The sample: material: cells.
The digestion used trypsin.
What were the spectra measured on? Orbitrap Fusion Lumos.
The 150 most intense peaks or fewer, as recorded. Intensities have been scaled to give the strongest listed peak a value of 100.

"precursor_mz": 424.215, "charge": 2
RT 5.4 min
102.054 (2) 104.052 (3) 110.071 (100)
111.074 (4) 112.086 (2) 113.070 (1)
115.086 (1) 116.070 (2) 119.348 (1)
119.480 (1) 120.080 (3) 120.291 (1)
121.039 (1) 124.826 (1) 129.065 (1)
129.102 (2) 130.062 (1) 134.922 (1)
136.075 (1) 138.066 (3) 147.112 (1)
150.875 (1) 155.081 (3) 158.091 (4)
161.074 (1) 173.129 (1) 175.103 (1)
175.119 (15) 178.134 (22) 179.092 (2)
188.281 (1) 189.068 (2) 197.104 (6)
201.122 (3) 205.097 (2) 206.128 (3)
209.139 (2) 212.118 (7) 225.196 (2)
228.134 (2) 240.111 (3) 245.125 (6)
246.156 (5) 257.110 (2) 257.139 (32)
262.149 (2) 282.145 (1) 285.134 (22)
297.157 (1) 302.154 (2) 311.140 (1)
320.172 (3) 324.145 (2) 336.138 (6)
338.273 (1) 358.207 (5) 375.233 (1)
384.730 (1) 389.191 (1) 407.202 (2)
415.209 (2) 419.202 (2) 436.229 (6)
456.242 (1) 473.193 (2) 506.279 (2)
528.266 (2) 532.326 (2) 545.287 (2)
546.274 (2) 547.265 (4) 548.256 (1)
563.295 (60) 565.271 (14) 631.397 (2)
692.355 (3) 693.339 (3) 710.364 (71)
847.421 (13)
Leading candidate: HFGMLSR [99%]
Mods: none; Molecular formula: C37H58N12O9S; Calculated monoisotopic mass: 846.4170 Da; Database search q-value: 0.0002; Precursor neutral mass: 846.415 Da; Residues whose order the peaks leave open: none
Fragment matches:
  104.052 M immonium
  110.071 H immonium
  111.074 H immonium 13C
  112.086 R-NH3 immonium
  120.080 F immonium
  158.091 y1-NH3
  161.074 GM-CO internal
  173.129 LS-CO internal
  175.119 y1
  189.068 GM internal
  201.122 LS internal
  205.097 FG internal
  245.125 y2-NH3
  257.139 a2
  262.149 y2
  285.134 b2
  302.154 GML internal
  324.145 b3-H2O
  336.138 FGM internal
  358.207 y3-NH3
  375.233 y3
  415.209 p-H2O++
  473.193 b4
  506.279 y4
  545.287 y5-H2O
  546.274 y5-NH3
  563.295 y5
  692.355 y6-H2O
  693.339 y6-NH3
  710.364 y6
  847.421 p